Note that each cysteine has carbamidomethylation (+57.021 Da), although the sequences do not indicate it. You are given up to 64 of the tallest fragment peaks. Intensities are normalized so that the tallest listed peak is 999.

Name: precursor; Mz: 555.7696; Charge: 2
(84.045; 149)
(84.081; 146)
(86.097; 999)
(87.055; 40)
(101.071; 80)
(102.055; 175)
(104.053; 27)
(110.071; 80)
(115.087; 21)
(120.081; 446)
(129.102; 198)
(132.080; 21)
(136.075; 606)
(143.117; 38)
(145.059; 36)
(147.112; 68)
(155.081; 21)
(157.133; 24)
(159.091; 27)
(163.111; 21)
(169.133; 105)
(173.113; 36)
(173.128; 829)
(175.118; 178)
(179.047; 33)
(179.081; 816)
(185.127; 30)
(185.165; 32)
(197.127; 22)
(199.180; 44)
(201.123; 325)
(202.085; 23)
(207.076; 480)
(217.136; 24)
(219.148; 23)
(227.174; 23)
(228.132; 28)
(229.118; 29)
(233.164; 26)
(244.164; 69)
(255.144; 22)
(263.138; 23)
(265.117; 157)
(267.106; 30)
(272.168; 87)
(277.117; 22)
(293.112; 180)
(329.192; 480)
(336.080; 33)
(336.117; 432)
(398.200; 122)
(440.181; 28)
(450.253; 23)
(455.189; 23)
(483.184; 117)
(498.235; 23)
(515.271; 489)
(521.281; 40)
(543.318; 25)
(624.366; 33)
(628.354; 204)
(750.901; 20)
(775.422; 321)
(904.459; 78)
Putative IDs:
* (+43.01)-YEFLWGPR	0.99
Mods: carbamylation on the N-terminus; Elemental formula: C54H71N13O13; Calculated monoisotopic mass: 1109.5294 Da; Matched intensity: 66%; Backbone bonds with an ion: 7 of 7; Order not shown by the fragments: none
Peak identities: Imm-E-H2O (84.045), Imm-L/I (86.097), Imm-E (102.055), Imm-F (120.081), Imm-Y (136.075), int GP (155.081), Imm-W (159.091), y1+ (175.118), a1+ (179.081), b1+ (207.076), y2-NH3+ (255.144), y2+ (272.168), int EF (277.117), y3+ (329.192), b2+ (336.117), a3+ (455.189), b3+ (483.184), y4+ (515.271), y5+ (628.354), y6+ (775.422), y7+ (904.459)

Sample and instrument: This one is from Homo sapiens. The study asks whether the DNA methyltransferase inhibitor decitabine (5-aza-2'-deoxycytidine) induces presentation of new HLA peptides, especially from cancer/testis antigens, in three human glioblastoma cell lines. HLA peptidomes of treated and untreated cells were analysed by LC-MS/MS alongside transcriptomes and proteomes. The sample: material: glioblastoma cell line cells. Precursor fragmentation: HCD.